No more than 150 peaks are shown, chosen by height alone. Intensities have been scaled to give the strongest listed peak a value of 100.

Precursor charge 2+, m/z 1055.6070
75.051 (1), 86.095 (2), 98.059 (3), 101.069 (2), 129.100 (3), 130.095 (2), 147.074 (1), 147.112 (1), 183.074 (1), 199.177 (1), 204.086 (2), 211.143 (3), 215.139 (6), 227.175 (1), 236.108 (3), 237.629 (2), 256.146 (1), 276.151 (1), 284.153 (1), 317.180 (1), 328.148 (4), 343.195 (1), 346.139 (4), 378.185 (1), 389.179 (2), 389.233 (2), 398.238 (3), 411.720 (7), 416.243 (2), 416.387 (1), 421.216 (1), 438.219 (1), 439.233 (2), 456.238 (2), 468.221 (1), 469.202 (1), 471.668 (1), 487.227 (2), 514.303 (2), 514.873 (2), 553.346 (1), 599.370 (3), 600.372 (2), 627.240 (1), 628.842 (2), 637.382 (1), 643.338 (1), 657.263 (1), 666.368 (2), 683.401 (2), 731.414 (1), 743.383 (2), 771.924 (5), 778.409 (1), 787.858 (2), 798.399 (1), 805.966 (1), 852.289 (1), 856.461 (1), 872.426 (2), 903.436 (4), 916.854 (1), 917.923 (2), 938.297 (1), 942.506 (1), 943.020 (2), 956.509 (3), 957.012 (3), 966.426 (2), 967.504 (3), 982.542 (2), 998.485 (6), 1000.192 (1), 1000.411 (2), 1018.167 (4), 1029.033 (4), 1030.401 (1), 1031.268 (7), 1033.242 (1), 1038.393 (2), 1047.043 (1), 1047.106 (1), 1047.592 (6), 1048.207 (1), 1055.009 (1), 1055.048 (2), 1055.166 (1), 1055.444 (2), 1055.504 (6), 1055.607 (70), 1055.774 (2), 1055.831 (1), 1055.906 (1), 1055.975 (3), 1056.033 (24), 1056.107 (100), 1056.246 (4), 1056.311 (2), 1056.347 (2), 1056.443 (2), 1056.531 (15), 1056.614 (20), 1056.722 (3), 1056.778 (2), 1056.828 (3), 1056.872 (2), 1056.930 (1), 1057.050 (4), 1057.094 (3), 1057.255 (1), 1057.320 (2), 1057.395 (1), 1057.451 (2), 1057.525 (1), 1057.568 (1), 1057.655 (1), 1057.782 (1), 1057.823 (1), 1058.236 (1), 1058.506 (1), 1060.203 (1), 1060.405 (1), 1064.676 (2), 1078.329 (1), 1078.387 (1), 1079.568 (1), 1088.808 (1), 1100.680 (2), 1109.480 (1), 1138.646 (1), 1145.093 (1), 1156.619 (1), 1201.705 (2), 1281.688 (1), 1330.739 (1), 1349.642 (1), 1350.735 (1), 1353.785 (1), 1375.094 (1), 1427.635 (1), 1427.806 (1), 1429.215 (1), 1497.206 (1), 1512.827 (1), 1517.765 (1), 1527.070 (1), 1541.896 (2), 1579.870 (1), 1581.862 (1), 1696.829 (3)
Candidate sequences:
* LITLQNPETKYPLPLIEK, 0.90
Chemical formula: C99H164N22O28
Precursor mass error: -4.3 ppm
Explained intensity: 21%
Source protein: NADH-cytochrome b5 reductase (CYB5R2, F7DV24)
Species: Equus caballus
Precursor neutral mass: 2109.199 Da
Order not fixed by the main ion series: T3-N6, Y11-L13, P14-L15
Peak assignments: 147.112: y1; 276.151: y2; 389.233: y3; 599.370: y5; 1100.680: y9; 1201.705: y10; 1330.739: y11; 1427.806: y12; 942.506: y16++; 227.175: b2; 683.401: b6; 1138.646: b10; 982.542: b17++; 129.100: y1-H2O; 666.368: b6-NH3; 199.177: a2; 1047.106: parent-NH3++; 1055.607: parent++; 86.095: imm L/I; 101.069: imm Q; 600.372: y5 M+1

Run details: Species of origin: Equus caballus. Experimental condition: material: spermatozoa; method: reversed-phase UHPLC, positive ESI, Q-TOF, auto MS/MS, label-free. Proteins were proteolysed with trypsin. The fragments were produced by CID.